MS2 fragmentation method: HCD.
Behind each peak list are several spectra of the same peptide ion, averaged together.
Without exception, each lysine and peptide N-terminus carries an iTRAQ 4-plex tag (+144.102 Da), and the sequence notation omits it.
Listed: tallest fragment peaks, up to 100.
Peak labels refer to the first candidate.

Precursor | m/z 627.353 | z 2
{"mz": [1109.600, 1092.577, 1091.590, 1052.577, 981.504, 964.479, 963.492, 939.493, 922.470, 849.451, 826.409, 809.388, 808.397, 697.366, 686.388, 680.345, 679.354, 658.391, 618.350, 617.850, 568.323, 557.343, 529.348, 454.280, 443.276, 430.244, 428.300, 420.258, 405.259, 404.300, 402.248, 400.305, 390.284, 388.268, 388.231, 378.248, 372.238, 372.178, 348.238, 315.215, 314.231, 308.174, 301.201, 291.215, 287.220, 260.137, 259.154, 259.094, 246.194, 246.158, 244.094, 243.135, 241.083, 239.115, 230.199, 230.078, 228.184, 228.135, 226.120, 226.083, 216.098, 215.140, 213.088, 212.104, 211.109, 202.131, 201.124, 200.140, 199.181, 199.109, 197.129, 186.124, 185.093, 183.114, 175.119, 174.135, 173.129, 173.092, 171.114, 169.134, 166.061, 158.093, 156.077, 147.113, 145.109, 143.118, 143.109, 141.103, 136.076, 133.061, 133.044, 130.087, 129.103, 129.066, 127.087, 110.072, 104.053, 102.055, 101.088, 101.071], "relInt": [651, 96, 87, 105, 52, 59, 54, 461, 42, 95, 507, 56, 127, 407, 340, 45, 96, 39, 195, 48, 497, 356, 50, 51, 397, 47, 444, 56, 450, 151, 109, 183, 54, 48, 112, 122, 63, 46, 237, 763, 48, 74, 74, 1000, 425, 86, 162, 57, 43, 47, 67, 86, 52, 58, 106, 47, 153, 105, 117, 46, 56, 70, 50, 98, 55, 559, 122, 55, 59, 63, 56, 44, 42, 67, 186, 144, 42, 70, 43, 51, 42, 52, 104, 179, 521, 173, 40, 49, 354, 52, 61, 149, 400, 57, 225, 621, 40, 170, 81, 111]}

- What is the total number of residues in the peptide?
  Its length is 8 residues.

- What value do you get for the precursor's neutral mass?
  Taking the proton mass 1.00728 off the m/z and then multiplying by 2 gives 1252.691 Da.

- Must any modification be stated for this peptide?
  No, nothing to report.

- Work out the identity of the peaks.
  291.215 -> y1, 315.215 -> b2, 202.131 -> b1, 145.109 -> whole tag, 826.409 -> y5, 568.323 -> y3, 939.493 -> y6, 405.259 -> y2, 428.300 -> b3, 287.220 -> a2, 697.366 -> y4, 557.343 -> b4, 136.076 -> immonium Y, 686.388 -> b5, 618.350 -> parent-H2O^2, 400.305 -> a3, 102.055 -> immonium E, 174.135 -> a1, 808.397 -> y5-H2O, 388.231 -> y2-NH3, 1052.577 -> y7, 679.354 -> y4-H2O, 849.451 -> b6, 243.135 -> internal LE, 215.140 -> internal LE-CO, 259.094 -> internal EE, 809.388 -> y5-NH3, 963.492 -> b7, 241.083 -> internal EE-H2O, 529.348 -> a4, 372.178 -> internal LEE, 680.345 -> y4-NH3, 922.470 -> y6-NH3, 658.391 -> a5

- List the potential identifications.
  GILEEYNK - firm, 99%

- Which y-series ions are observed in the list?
  y1, y2, y3, y4, y5, y6 and y7.

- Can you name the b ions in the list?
  b1, b2, b3, b4, b5, b6 and b7.

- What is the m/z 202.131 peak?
  m/z 202.131 = b1; the first residue (G), charge 1+.